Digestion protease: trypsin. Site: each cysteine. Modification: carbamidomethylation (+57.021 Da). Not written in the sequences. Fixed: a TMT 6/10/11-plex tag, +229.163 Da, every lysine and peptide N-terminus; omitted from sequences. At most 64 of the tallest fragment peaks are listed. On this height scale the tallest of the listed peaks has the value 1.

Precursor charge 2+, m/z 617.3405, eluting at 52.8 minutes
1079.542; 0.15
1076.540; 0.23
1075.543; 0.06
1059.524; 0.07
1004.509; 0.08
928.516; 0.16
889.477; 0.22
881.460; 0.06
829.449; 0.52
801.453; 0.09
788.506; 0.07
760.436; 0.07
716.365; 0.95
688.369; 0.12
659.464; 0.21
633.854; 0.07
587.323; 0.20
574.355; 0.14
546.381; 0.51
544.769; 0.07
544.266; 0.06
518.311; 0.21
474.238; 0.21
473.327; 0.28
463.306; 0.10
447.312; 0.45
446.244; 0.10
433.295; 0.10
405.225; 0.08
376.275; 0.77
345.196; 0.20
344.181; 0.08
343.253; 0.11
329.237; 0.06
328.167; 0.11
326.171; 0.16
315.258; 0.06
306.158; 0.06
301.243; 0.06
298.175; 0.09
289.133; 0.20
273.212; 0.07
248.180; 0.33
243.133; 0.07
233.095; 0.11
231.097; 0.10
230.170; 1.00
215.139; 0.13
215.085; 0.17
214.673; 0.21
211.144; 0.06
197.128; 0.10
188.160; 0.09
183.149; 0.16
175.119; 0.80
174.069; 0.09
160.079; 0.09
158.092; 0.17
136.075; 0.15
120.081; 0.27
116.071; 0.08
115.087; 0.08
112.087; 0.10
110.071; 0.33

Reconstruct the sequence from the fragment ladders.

Neutral precursor mass: 1232.666 Da, from m/z 617.3405 at charge 2+.

y fragments, read from the C-terminus, starting with one water and one proton (19.018):
y1 175.119: +156.101 = R
y2 306.158: +131.039 = M
y3 405.225: +99.067 = V
y4 518.311: +113.086 = L/I
y6 760.436: +242.125 = a gap that could be E + L/I
y7 889.477: +129.041 = E
The gap from the last y ion to the whole peptide (MH+) is 344.20, which corresponds to D with the terminal +229.16

For the b series, read from the N-terminus and start from a proton (1.007):
b1 345.196: +344.189 = D with the terminal +229.16
b2 474.238: +129.042 = E
b3 587.323: +113.085 = L/I
b4 716.365: +129.042 = E
b5 829.449: +113.084 = L/I
b6 928.516: +99.067 = V
Step from the last b ion to MH+ less water: 287.15 = a gap that could be M + R

The match is the peptide DELEIVMR. Its calculated mass is 1232.664 Da. The masses do not tell L from I, so that choice is not read from the ladders.

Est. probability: 0.99
Peak labels: 112.087 imm. R-NH3; 158.092 y1-NH3; 175.119 y1; 230.170 intact tag; 289.133 y2-NH3; 306.158 y2; 345.196 b1; 405.225 y3; 446.244 a2; 474.238 b2; 518.311 y4; 587.323 b3; 688.369 a4; 716.365 b4; 760.436 y6; 801.453 a5; 829.449 b5; 889.477 y7; 928.516 b6